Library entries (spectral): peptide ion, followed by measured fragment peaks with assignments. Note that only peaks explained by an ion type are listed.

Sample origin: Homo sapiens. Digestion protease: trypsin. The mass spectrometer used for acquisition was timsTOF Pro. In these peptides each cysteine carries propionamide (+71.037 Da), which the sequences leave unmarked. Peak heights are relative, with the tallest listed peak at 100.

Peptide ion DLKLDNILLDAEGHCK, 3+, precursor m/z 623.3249
(229.12, 10) [b2]
(321.16, 8) [y2]
(458.22, 11) [y3]
(470.30, 13) [b4]
(515.24, 38) [y4]
(528.76, 7) [y9^2]
(567.31, 10) [b5-H2O]
(584.98, 18) [y15^3]
(644.28, 53) [y5]
(681.35, 11) [b6-H2O]
(682.34, 37) [b6-NH3]
(699.37, 99) [b6]
(715.32, 36) [y6]
(756.38, 10) [y13^2]
(756.89, 12) [y13^2 iso1]
(784.46, 9) [a7]
(794.44, 9) [b7-H2O]
(795.42, 31) [b7-NH3]
(811.92, 7) [y14-NH3^2]
(812.45, 100) [b7]
(813.33, 9) [y7-NH3]
(820.43, 11) [y14^2]
(830.34, 88) [y7]
(925.53, 33) [b8]
(943.43, 92) [y8]
(1056.51, 33) [y9]
Probability: 99%

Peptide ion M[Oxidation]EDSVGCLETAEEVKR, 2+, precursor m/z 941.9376
(277.09, 64) [b2]
(303.22, 45) [y2]
(344.18, 61) [internal LET]
(479.15, 100) [b4]
(578.22, 74) [b5]
(642.37, 50) [y5-H2O]
(653.32, 44) [y11^2]
(746.37, 60) [y13^2]
(803.89, 93) [y14^2]
(809.27, 49) [b7]
(832.46, 80) [y7]
(932.92, 92) [prec-H2O^2]
(961.48, 64) [y8]
(1305.63, 74) [y11]
(1306.64, 79) [y11 iso1]
Probability: 99%

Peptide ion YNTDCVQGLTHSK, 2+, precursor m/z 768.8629
(371.21, 15) [y3]
(379.16, 23) [b3]
(472.25, 30) [y4]
(477.17, 18) [b4-NH3]
(494.19, 38) [b4]
(522.27, 15) [y9^2]
(621.30, 9) [y11-H2O^2]
(630.31, 43) [y11^2]
(642.36, 100) [y6]
(752.42, 10) [y7-H2O]
(753.39, 34) [y7-NH3]
(759.85, 23) [prec-H2O^2]
(760.35, 54) [prec-NH3^2]
(869.48, 17) [y8]
(1043.53, 31) [y9]
(1158.55, 48) [y10]
Probability: 99%